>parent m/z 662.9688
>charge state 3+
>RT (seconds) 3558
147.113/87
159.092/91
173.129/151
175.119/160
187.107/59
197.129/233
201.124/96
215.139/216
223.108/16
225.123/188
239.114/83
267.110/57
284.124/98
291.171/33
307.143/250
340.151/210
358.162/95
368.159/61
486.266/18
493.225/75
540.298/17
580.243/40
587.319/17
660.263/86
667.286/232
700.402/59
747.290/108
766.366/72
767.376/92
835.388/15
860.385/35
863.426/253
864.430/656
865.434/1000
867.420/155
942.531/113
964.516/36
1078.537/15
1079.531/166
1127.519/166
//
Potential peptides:
  LSYETHEPYTVSSWC(cam)K (99%)
Mods: carbamidomethylation on C15
Molecular formula: C89H127N21O29S
Calculated mass: 1985.8829 Da
Matched intensity: 26%
Bond coverage: 8 of 15
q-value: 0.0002
Explained peaks:
ion	m/z
y_2	307.14
y_5	667.29
y_9	1127.52
y_7	867.42
a_2	173.13
b_2	201.12
imm. W	159.09
y_1	147.11
b_4	493.23
y_6	766.37
int(ETH)	368.16
b_7	860.39

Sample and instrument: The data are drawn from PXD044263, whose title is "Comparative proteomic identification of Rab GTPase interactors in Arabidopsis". Source organism: Arabidopsis thaliana. The study sought candidate interactors of post-Golgi Rab GTPases in Arabidopsis roots. GFP-tagged RAB-A5c, RAB-A2a and RAB-G3f were pulled down with anti-GFP beads from crosslinked microsomes, with untagged wild-type Col-0 plants as control, about three replicates per line. Interactor lists were ranked by comparing the proteomes. Digestion protease: trypsin. Note that the instrument was Q Exactive.